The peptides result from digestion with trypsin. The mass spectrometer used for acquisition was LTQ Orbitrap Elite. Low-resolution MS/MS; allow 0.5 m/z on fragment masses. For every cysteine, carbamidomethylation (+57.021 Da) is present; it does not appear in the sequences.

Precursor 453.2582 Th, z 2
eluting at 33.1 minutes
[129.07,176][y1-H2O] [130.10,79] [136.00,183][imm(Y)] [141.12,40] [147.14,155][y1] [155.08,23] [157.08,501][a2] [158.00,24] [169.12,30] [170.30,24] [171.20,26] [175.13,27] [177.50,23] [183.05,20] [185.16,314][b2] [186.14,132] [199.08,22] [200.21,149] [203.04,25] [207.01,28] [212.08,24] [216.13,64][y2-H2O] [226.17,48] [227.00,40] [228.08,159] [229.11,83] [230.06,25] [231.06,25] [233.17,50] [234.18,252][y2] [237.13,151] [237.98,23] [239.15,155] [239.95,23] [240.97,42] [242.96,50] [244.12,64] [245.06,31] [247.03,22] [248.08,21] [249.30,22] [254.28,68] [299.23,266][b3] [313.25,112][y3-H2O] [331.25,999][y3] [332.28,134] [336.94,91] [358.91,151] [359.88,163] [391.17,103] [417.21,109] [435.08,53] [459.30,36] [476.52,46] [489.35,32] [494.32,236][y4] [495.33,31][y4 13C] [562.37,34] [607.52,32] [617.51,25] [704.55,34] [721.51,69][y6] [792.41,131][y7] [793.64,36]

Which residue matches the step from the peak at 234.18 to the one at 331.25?
A residue mass of 97.05, that of proline (P), matches the observed gap of 97.07.

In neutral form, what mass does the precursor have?
The calculation (m/z − 1.00728) × 2 returns 904.502 Da.

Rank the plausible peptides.
LANLYPSK
Est. probability: 99%

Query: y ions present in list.
y1, y2, y3, y4, y6 and y7.